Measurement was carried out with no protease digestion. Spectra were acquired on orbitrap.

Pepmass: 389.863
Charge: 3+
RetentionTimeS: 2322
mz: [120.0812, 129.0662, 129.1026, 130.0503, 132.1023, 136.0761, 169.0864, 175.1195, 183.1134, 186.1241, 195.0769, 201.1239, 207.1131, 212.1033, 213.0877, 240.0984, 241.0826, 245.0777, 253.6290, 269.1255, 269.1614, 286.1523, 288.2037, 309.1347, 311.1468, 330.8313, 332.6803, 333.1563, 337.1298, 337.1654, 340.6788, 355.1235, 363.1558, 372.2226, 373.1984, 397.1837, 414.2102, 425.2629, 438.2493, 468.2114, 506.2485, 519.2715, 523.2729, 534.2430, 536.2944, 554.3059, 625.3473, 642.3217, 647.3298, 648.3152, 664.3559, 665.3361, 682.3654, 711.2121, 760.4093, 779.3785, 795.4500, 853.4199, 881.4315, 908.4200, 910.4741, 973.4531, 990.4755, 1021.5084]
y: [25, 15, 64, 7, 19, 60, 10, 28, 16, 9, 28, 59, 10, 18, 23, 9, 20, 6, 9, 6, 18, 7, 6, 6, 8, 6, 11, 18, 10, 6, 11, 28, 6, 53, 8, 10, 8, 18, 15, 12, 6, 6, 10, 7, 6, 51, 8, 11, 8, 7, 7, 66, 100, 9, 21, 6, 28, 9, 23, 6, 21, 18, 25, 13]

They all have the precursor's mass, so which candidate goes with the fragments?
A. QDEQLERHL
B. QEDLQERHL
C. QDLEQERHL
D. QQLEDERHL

B, sequence QEDLQERHL. b and y ions matched to peaks: 5 for A, 7 for B, 5 for C and 4 for D.

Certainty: 99%
Peak identities: 132.1023 y1, 269.1614 y2, 425.2629 y3, 554.3059 y4, 682.3654 y5, 795.4500 y6, 910.4741 y7, 536.2944 y4-H2O, 664.3559 y5-H2O, 665.3361 y5-NH3, 332.6803 y5-H2O(2+), 1021.5084 y8-H2O, 240.0984 b2-H2O, 241.0826 b2-NH3, 355.1235 b3-H2O, 468.2114 b4-H2O, 414.2102 internal-QER